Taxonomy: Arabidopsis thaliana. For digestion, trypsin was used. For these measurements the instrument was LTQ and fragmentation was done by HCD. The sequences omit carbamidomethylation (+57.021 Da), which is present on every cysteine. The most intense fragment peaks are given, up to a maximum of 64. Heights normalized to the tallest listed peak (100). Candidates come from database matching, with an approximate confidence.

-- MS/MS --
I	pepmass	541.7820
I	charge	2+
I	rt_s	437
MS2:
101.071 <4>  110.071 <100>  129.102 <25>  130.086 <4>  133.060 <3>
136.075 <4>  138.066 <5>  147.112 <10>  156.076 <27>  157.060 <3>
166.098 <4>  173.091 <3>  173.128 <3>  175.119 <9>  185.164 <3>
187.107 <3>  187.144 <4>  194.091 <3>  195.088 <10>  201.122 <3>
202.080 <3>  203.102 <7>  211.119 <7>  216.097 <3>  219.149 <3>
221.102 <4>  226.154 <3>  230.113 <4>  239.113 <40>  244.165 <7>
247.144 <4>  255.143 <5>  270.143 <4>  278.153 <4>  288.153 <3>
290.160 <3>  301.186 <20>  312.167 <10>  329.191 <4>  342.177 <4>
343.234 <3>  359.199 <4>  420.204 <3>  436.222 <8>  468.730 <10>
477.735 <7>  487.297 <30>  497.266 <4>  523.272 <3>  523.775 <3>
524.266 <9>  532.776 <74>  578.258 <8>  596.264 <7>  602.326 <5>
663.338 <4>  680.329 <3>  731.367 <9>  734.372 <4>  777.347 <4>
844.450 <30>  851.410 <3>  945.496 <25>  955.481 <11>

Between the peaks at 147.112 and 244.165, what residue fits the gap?
For a gap of 97.053, the match is proline (P), with residue mass 97.053.

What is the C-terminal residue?
The residue is lysine (K).

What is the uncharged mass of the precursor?
Result 1081.549 Da; calc: (m/z − 1.00728) × 2.

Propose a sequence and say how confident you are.
HTLEDSRPK
Est. probability: 0.99

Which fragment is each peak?
Imm-H (110.071) | y_1-H2O (129.102) | y_1-NH3 (130.086) | y_1 (147.112) | a_2 (211.119) | b_2-H2O (221.102) | y_2-H2O (226.154) | b_2 (239.113) | y_2 (244.165) | b_7^2 (420.204) | b_8^2 (468.730) | y_4 (487.297) | precursor-H2O^2 (532.776) | b_5-H2O (578.258) | b_5 (596.264) | y_5 (602.326) | y_6 (731.367) | y_7 (844.450) | y_8 (945.496)

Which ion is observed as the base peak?
m/z 110.071: Imm-H, the immonium ion of histidine.

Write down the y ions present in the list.
y1, y2, y4, y5, y6, y7 and y8.